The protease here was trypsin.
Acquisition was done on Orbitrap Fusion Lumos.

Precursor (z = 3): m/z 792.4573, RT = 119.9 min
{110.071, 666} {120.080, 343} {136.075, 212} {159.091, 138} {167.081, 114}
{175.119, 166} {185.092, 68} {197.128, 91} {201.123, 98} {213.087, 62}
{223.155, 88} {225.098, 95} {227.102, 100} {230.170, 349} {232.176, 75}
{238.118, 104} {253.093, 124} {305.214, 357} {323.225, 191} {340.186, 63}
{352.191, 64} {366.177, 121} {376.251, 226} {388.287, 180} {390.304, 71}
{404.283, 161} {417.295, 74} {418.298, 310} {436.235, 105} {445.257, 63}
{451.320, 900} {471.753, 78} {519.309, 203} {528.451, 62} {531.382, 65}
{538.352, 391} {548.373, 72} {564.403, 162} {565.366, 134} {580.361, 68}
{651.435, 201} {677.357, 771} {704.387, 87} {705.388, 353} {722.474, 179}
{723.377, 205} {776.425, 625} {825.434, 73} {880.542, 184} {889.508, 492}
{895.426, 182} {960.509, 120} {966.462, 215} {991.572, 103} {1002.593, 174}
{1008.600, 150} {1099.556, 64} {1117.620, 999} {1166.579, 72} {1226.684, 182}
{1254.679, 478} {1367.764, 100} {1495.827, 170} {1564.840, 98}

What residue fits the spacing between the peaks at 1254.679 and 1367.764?
The gap comes to 113.085. The residue that fits is leucine or isoleucine (L/I), residue mass 113.084.

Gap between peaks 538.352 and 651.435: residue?
The match is leucine or isoleucine (L/I): gap 113.083, residue mass 113.084.

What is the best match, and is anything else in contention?
[TMTpro]-AWDVLLDHIQSAALSK[TMTpro]
Estimated confidence: near certain, 99%

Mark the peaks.
451.320: y1 +K[TMTpro]; 538.352: y2 +S; 651.435: y3 +L; 722.474: y4 +A; 880.542: y6 +SA; 1008.600: y7 +Q; 376.251: b1 +[TMTpro]-A; 677.357: b3 +WD; 776.425: b4 +V; 889.508: b5 +L; 1002.593: b6 +L; 1117.620: b7 +D; 1254.679: b8 +H; 1367.764: b9 +I; 1495.827: b10 +Q; 991.572: y7-NH3; 1564.840: b11-H2O; 1226.684: a8; 201.123: internal LS; 225.098: internal DH-CO; 253.093: internal DH; 366.177: internal LDH; 110.071: immonium H; 159.091: immonium W; 305.214: tag ion